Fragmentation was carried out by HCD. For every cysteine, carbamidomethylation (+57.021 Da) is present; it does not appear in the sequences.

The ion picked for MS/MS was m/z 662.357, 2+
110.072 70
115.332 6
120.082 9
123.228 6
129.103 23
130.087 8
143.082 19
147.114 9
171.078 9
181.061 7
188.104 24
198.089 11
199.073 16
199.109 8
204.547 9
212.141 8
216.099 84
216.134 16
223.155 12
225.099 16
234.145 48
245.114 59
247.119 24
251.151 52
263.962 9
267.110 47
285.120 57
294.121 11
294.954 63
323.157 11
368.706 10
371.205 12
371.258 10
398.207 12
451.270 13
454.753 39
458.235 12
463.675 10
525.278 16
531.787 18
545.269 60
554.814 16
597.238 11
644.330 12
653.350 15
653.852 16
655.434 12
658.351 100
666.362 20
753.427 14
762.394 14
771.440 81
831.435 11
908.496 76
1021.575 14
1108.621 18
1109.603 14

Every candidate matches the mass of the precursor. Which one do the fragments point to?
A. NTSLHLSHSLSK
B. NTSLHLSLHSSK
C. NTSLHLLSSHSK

C fits best.

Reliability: very strong
Peak labels: 110.07 imm. H; 129.10 y_1-H2O+; 130.09 y_1-NH3+; 147.11 y_1+; 188.10 a_2+; 198.09 b_2-H2O+; 199.07 b_2-NH3+; 216.10 b_2+; 216.13 y_2-H2O+; 223.16 LH-CO internal; 225.10 SH internal; 234.15 y_2+; 251.15 LH internal; 285.12 b_3-H2O+; 371.21 y_3+; 398.21 b_4-H2O+; 451.27 SLHL internal; 454.75 y_8++; 458.24 y_4+; 545.27 y_5+; 554.81 y_10++; 653.35 precursor-H2O++; 653.85 precursor-NH3++; 658.35 y_6+; 666.36 b_6+; 753.43 y_7-H2O+; 771.44 y_7+; 908.50 y_8+; 1021.58 y_9+; 1108.62 y_10+